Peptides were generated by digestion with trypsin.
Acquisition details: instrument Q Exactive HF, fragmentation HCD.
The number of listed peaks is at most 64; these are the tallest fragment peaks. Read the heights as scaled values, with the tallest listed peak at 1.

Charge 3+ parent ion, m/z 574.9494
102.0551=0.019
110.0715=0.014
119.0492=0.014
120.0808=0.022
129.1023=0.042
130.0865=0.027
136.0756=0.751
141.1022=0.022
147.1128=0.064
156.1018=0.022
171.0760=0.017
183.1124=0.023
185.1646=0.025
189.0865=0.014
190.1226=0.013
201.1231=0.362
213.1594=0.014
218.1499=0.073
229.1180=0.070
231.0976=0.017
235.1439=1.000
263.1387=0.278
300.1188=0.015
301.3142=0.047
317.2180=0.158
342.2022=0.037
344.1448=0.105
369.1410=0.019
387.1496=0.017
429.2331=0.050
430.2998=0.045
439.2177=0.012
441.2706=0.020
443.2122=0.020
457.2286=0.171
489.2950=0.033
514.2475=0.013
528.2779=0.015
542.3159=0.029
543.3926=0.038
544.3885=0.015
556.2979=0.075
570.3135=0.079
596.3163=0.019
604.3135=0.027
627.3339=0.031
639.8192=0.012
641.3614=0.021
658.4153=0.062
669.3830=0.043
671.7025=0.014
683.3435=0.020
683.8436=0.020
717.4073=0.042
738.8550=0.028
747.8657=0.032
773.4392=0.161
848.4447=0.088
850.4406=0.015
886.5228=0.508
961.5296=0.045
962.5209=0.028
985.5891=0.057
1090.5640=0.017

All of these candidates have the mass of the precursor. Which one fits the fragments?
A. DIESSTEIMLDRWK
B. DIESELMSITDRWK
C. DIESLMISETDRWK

DIESSTEIMLDRWK, labeled A. The counts of b and y ions that match are 12 for A, 7 for B and 7 for C.

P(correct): 99%
Annotation: 147.1128 y_1 +K, 489.2950 y_3 +RW, 604.3135 y_4 +D, 717.4073 y_5 +L, 848.4447 y_6 +M, 961.5296 y_7 +I, 1090.5640 y_8 +E, 596.3163 y_9(2+) +T, 639.8192 y_10(2+) +S, 683.3435 y_11(2+) +S, 747.8657 y_12(2+) +E, 229.1180 b_2 +DI, 129.1023 y_1-18, 130.0865 y_1-17, 738.8550 y_12-18(2+), 201.1231 a_2, 102.0551 Imm-E, 683.8436 y_11(2+) 13C
Probable second peptide in the scan: YVLDDLIVAK (2+), giving 218.1499 y_2, 263.1387 b_2, 317.2180 y_3, 430.2998 y_4, 658.4153 y_6, 773.4392 y_7, 886.5228 y_8, 985.5891 y_9